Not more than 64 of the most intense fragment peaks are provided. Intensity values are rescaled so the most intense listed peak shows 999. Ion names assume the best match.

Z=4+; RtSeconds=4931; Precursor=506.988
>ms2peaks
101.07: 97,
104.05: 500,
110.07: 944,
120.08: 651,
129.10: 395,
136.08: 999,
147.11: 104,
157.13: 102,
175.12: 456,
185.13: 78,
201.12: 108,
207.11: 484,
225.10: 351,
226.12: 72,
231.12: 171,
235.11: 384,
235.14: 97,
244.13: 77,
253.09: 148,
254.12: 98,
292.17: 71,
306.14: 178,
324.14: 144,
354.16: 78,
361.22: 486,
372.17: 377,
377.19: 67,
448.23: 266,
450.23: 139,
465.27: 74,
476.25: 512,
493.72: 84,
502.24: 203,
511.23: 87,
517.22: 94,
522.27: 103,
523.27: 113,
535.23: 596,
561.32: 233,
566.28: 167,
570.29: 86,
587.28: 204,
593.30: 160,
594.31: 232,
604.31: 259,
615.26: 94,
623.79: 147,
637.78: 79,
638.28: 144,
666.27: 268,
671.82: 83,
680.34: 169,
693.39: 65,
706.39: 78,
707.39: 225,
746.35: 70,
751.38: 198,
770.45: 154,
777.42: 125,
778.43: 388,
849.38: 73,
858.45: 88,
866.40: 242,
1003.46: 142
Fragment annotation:
  101.07 Imm-Q
  104.05 Imm-M
  110.07 Imm-H
  120.08 Imm-F
  136.08 Imm-Y
  175.12 y1
  225.10 b2
  244.13 int DK
  253.09 int HD
  354.16 b3-H2O
  361.22 y3
  372.17 b3
  476.25 y4
  493.72 y8-NH3++
  502.24 y8++
  517.22 b4-H2O
  535.23 b4
  566.28 y9++
  587.28 y5-NH3
  604.31 y5
  623.79 y10++
  637.78 b10++
  638.28 a5
  666.27 b5
  671.82 y11-NH3++
  680.34 y11++
  751.38 y6
  849.38 y7-NH3
  866.40 y7
  1003.46 y8
Proposed peptides:
1. HSFYMLDKHDFQDSVR (very high)
PTMs: none | Molecular formula: C90H129N25O27S | Calculated monoisotopic mass: 2023.9210 Da | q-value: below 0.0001 | From protein: Integrin alpha-1 (Itga1, Q3V3R4) | Protein's organism: Mus musculus | Neutral mass: 2023.923 Da | Order not fixed by the main ion series: H1-S2, S14-V15
Probably mixed in: AYALAFAER (2+, m/z 506.27): b2 235.11, b3 306.14, y4 522.27, y5 593.30, y6 706.39, y7 777.42

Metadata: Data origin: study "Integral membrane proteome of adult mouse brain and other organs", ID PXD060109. Origin (species): Mus musculus. Conditions of this sample: genotype: wild type; material: bladder; extract: integral membrane fraction (carbonate-extracted); time: adult. Digestion was done with trypsin.